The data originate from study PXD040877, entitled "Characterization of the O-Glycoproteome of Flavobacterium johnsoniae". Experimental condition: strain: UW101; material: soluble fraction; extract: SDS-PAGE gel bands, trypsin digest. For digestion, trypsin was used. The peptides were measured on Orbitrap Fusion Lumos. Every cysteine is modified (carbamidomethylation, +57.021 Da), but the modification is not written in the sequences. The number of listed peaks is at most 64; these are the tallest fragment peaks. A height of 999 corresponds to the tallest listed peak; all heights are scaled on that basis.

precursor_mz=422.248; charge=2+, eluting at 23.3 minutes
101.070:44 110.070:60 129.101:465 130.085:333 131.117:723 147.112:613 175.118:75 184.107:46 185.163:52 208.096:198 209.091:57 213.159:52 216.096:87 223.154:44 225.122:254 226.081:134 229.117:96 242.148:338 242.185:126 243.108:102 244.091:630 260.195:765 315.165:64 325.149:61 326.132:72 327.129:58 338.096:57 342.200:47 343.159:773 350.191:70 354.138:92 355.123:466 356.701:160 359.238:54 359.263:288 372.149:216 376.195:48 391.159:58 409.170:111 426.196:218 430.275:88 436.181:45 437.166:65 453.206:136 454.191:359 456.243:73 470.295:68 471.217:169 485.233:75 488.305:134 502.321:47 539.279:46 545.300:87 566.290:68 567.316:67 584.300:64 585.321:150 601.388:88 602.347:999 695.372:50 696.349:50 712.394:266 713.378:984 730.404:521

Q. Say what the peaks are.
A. 147.112 [y1 +K] | 260.195 [y2 +L] | 359.263 [y3 +V] | 488.305 [y4 +E] | 602.347 [y5 +N] | 730.404 [y6 +Q] | 242.148 [b2 +LQ] | 485.233 [b4 +NE] | 584.300 [b5 +V] | 129.101 [y1-H2O] | 130.085 [y1-NH3] | 242.185 [y2-H2O] | 470.295 [y4-H2O] | 585.321 [y5-NH3] | 712.394 [y6-H2O] | 713.378 [y6-NH3] | 356.701 [y6-H2O²⁺] | 225.122 [b2-NH3] | 566.290 [b5-H2O] | 185.163 [internal-VL-CO] | 213.159 [internal-VL] | 216.096 [internal-NE-CO] | 226.081 [internal-NE-H2O] | 229.117 [internal-EV] | 243.108 [internal-QN] | 244.091 [internal-NE] | 325.149 [internal-NEV-H2O] | 342.200 [internal-EVL] | 343.159 [internal-NEV] | 354.138 [internal-QNE-H2O] | 372.149 [internal-QNE] | 456.243 [internal-NEVL] | 471.217 [internal-QNEV] | 101.070 [imm(Q)]

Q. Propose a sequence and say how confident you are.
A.
  LQNEVLK (0.99)

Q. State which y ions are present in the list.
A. y1, y2, y3, y4, y5 and y6.

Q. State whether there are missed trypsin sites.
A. Zero.